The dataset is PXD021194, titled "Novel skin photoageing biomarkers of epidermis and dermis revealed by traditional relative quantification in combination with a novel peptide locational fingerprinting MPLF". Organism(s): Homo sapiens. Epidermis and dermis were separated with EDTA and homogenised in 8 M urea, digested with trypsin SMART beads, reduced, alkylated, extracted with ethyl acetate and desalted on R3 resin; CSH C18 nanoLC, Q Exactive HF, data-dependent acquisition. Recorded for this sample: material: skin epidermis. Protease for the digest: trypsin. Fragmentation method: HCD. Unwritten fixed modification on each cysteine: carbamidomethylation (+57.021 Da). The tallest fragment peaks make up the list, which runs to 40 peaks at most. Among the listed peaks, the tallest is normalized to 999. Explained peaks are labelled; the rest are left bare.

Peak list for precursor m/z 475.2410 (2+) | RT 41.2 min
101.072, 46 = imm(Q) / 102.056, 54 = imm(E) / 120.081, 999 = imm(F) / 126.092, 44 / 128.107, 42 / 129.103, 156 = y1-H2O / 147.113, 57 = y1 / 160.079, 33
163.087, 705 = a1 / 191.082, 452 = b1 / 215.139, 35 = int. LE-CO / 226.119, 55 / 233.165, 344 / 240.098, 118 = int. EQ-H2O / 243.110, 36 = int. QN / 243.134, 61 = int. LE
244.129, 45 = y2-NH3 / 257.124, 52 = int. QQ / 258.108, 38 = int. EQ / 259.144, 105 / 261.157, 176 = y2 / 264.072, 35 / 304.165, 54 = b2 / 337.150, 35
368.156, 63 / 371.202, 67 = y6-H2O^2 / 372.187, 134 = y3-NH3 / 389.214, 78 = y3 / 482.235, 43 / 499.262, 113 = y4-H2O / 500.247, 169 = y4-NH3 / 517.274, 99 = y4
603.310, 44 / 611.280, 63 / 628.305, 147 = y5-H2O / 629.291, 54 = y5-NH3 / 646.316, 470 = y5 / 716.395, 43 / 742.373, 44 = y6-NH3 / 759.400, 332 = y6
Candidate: [Carbamyl]-FLEQQNK
Est. probability: 90%
Elemental formula: C41H64N12O14
Mass error: +1.0 ppm
Matched intensity: 83%
Backbone bonds with an ion: 6 of 6
Measured neutral mass: 948.467 Da
Order not shown by the fragments: none